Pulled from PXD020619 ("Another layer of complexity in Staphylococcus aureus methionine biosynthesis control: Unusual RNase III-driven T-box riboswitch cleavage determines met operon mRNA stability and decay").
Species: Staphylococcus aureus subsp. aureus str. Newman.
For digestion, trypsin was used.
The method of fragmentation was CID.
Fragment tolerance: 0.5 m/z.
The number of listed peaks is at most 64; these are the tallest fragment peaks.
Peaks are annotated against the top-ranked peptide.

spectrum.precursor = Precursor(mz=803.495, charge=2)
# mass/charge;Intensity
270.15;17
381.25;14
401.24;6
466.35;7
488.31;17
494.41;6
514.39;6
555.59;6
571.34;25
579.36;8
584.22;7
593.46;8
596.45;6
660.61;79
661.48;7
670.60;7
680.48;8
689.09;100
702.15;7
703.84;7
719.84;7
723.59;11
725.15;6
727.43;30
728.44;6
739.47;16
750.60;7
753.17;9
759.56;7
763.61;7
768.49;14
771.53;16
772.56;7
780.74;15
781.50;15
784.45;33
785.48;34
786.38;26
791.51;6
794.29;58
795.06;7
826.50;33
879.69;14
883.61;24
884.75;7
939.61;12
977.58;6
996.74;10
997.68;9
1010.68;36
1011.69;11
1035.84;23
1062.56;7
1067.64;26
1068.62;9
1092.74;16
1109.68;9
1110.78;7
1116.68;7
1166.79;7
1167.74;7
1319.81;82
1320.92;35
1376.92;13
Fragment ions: b(2)-NH3 at 270.15, y(5) at 514.39, y(11)++ at 555.59, b(5)-NH3 at 579.36, b(5) at 596.45, y(13)++ at 660.61, y(6) at 670.60, y(7) at 727.43, y(7) isotope at 728.44, y(14)++ at 753.17, b(7)-NH3 at 763.61, prec-H2O++ at 794.29, y(8) at 826.50, b(8) at 879.69, y(9) at 939.61, y(10) at 1010.68, y(10) isotope at 1011.69, b(10) at 1092.74, y(11) at 1109.68, y(11) isotope at 1110.78, y(13) at 1319.81, y(13) isotope at 1320.92
Hits:
* TK[+57.0215]PIVAIVGRPNVGK	0.55
* [+57.0215]-TKPIVAIVGRPNVGK	0.15
The site of the modification is ambiguous.